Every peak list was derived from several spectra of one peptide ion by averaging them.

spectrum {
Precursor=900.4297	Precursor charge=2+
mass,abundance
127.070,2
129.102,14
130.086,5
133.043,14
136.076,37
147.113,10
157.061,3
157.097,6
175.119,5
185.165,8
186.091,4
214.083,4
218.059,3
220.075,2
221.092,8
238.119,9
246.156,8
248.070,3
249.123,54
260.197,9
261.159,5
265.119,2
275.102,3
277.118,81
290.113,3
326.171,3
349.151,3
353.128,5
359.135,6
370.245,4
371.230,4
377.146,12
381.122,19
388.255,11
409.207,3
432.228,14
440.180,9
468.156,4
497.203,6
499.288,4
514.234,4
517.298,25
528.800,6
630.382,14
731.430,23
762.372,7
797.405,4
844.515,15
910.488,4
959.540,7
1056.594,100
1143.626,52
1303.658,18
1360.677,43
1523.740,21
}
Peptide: FEYGC(cam)SPDLTIEQLK [near certain, 99%]
Modifications: carbamidomethylation on C5 | Formula: C80H122N18O27S | Bond coverage: 13 of 14 | From protein: Putative oxidoreductase YgfK (ygfK, Q46811) | Species: Escherichia coli
What each peak is:
* 129.102 = y(1)-H2O
* 130.086 = y(1)-NH3
* 133.043 = Imm-C(cam)
* 136.076 = Imm-Y
* 147.113 = y(1)
* 218.059 = int. GC(cam)
* 220.075 = int. C(cam)S-CO
* 221.092 = int. YG
* 248.070 = int. C(cam)S
* 249.123 = a(2)
* 260.197 = y(2)
* 277.118 = b(2)
* 326.171 = int. PDL
* 370.245 = y(3)-H2O
* 371.230 = y(3)-NH3
* 381.122 = int. YGC(cam)
* 388.255 = y(3)
* 440.180 = b(3)
* 468.156 = int. YGC(cam)S
* 497.203 = b(4)
* 499.288 = y(4)-H2O
* 517.298 = y(4)
* 528.800 = y(9)++
* 630.382 = y(5)
* 731.430 = y(6)
* 762.372 = y(13)++
* 844.515 = y(7)
* 959.540 = y(8)
* 1056.594 = y(9)
* 1143.626 = y(10)
* 1303.658 = y(11)
* 1360.677 = y(12)
* 1523.740 = y(13)

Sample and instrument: Sample organism: Escherichia coli. The fragments were produced by HCD.